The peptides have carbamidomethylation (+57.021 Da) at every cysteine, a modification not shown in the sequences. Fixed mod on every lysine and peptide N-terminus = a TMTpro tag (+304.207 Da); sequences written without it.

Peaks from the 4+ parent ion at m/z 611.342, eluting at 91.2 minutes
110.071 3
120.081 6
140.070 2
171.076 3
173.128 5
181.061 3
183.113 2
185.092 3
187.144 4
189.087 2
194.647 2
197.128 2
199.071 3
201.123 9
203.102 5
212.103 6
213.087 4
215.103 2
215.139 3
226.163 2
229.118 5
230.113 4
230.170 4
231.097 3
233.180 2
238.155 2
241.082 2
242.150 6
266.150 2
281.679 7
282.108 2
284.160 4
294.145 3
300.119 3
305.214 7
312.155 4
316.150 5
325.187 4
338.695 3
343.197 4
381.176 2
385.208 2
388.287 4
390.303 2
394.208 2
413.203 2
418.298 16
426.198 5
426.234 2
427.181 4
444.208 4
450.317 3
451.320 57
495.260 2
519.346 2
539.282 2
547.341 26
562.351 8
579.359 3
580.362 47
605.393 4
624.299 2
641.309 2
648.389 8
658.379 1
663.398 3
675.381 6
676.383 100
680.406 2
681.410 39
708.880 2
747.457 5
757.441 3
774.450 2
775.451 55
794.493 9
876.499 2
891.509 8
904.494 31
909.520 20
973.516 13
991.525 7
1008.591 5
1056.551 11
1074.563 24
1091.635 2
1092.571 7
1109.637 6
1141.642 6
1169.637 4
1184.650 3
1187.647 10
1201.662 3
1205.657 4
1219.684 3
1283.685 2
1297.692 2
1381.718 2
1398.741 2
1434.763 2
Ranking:
1) LEEVESTLQTVDLTEK, 99%
Chemical formula: C94[13C]14H182N20[15N]4O38
Share of listed intensity explained: 82%
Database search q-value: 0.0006
Protein: Breast carcinoma-amplified sequence 1 homolog (Bcas1, Q3ZB98)
Protein's organism: Rattus norvegicus
Annotated peaks: ST-18 internal at 171.08 | TV-28 internal at 173.13 | TV-18 internal at 183.11 | TL-28 internal at 187.14 | ST internal at 189.09 | TL-18 internal at 197.13 | TV internal at 201.12 | TE-28 internal at 203.10 | QT-18 internal at 212.10 | TE-18 internal at 213.09 | VD internal at 215.10 | TL internal at 215.14 | y1^2 at 226.16 | EV internal at 229.12 | QT internal at 230.11 | TE internal at 231.10 | LQ internal at 242.15 | y2-18^2 at 281.68 | cleaved tag at 305.21 | VES internal at 316.15 | TLQ-18 internal at 325.19 | TLQ internal at 343.20 | a1 at 390.30 | b1 at 418.30 | QTVD internal at 444.21 | y1 at 451.32 | a2 at 519.35 | b2 at 547.34 | y2-18 at 562.35 | y2 at 580.36 | a3 at 648.39 | b3-18 at 658.38 | y3-18 at 663.40 | b3 at 676.38 | y3 at 681.41 | a4 at 747.46 | b4-18 at 757.44 | b4 at 775.45 | y4 at 794.49 | a5 at 876.50 | y5-18 at 891.51 | b5 at 904.49 | y5 at 909.52 | b6-18 at 973.52 | b6 at 991.53 | y6 at 1008.59 | b7-18 at 1074.56 | y7-18 at 1091.64 | b7 at 1092.57 | y7 at 1109.64 | b8-18 at 1187.65 | b8 at 1205.66 | y8-18 at 1219.68 | b10 at 1434.76

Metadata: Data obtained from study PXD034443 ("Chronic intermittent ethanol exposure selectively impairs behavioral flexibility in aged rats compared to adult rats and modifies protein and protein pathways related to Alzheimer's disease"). Taxonomy: Rattus norvegicus. The sample: material: hippocampus; time: aged (70 weeks old at start); tmt mix: ethanol gavage and water gavage rats; fraction: 19. Peptides were generated by digestion with trypsin. The peptides were measured on Q Exactive HF.